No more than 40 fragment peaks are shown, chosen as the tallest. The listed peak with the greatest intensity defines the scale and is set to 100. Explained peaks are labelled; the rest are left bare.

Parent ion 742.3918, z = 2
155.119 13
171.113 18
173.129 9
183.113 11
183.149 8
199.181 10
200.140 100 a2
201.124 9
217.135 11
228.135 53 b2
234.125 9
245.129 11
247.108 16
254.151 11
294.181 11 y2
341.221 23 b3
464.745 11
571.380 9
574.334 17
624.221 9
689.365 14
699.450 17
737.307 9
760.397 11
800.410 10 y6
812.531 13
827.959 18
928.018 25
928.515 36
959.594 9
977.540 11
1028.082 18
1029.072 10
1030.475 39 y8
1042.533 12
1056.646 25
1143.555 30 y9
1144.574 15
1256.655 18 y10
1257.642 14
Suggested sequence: NILLN[+0.9840]DTEYLFK (0.70)
Measured neutral mass: 1482.769 Da

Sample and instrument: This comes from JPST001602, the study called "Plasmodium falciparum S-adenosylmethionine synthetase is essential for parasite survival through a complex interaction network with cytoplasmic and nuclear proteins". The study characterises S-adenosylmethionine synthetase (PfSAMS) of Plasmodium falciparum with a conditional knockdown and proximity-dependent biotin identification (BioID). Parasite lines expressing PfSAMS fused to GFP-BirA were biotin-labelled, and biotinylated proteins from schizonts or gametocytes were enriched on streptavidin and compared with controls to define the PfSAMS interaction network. Conditions of this sample: organism: Plasmodium falciparum; strain: NF54; extract: streptavidin pull-down of biotinylated proteins; method: nanoLC-MS/MS Orbitrap Exploris 480 DDA positive mode. Digestion of the proteins employed trypsin. Fragmentation used: HCD.